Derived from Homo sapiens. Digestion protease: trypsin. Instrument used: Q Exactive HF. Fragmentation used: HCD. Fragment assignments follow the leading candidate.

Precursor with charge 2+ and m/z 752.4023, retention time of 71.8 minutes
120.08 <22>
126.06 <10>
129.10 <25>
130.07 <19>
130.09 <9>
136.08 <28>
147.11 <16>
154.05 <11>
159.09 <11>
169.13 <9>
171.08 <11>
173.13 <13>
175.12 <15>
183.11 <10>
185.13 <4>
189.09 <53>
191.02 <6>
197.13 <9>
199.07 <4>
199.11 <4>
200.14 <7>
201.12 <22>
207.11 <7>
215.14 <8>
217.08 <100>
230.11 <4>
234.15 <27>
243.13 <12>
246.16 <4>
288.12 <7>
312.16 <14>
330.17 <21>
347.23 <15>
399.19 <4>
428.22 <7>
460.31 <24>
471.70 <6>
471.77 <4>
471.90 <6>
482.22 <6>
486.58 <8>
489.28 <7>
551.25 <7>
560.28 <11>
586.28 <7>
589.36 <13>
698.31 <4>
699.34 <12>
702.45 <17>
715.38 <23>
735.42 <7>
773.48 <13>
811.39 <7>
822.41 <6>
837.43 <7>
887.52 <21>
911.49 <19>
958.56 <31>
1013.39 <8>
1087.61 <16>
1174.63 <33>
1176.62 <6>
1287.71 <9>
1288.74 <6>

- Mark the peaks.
  y1-H2O at 129.10; y1-NH3 at 130.09; y1 at 147.11; int. LS-CO at 173.13; int. LS-H2O at 183.11; int. AL at 185.13; a2 at 189.09; b2-H2O at 199.07; int. LS at 201.12; int. EL-CO at 215.14; b2 at 217.08; y2 at 234.15; int. EL at 243.13; int. SEA at 288.12; b3-H2O at 312.16; b3 at 330.17; y3 at 347.23; b4-H2O at 399.19; int. NALE at 428.22; y4 at 460.31; y5 at 589.36; y6 at 702.45; y7 at 773.48; y8 at 887.52; y9 at 958.56; y10 at 1087.61; y11 at 1174.63; y12 at 1287.71

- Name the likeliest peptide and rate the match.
  SELSEANALELLSK
Reliability: 0.99

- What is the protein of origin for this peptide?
  Telomere-associated protein RIF1 (RIF1, Q5UIP0), residues 90 to 103.

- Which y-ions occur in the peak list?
  y1, y2, y3, y4, y5, y6, y7, y8, y9, y10, y11 and y12.